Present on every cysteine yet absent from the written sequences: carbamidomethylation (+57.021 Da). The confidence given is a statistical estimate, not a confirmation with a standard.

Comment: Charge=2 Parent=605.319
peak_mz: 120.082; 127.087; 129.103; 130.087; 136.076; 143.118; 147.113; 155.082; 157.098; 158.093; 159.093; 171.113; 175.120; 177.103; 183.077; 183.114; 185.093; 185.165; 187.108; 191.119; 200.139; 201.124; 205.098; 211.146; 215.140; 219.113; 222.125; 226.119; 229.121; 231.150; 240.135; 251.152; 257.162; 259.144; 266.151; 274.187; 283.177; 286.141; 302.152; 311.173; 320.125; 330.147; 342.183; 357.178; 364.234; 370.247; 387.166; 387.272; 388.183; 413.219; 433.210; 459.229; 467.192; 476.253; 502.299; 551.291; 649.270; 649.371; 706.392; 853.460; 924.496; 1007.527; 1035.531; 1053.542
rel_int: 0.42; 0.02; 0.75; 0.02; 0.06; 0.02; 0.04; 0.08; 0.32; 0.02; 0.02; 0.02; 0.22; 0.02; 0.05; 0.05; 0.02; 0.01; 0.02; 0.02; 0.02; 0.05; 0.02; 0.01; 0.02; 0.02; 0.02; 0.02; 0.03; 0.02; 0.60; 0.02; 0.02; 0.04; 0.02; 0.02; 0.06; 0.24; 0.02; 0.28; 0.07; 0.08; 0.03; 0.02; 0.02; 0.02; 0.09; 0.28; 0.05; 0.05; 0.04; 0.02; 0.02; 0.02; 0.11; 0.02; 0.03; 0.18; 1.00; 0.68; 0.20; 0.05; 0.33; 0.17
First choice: GVT[Formyl]AFGFDLVR [0.85]; else [Formyl]-GVTAFGFDLVR [0.05]
PTMs: formylation on T3
Calculated mass: 1208.6190 Da
Precursor neutral mass: 1208.623 Da
Order taken from the database: G1-V2
Annotation (best match): 120.082: immonium F; 129.103: a2; 157.098: b2; 158.093: y1-17; 175.120: y1; 177.103: int. FG-28; 191.119: int. AF-28; 201.124: int. VT[Formyl]-28; 205.098: int. FG; 219.113: int. AF; 229.121: int. VT[Formyl]; 257.162: y2-17; 274.187: y2; 286.141: b3; 320.125: int. GFD; 357.178: b4; 370.247: y3-17; 387.272: y3; 433.210: int. GFDL; 467.192: int. FGFD; 502.299: y4; 649.371: y5; 706.392: y6; 853.460: y7; 924.496: y8; 1053.542: y9

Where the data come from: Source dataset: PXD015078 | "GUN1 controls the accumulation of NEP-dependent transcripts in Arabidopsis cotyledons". Sample origin: Arabidopsis thaliana. Sample details: strain: Col-0; genotype: wild type; material: seedlings (cotyledons); treatment: none (no lincomycin); time: 6 days after sowing; extract: soluble protein fraction. For digestion, trypsin was used. Acquisition was done on Q Exactive.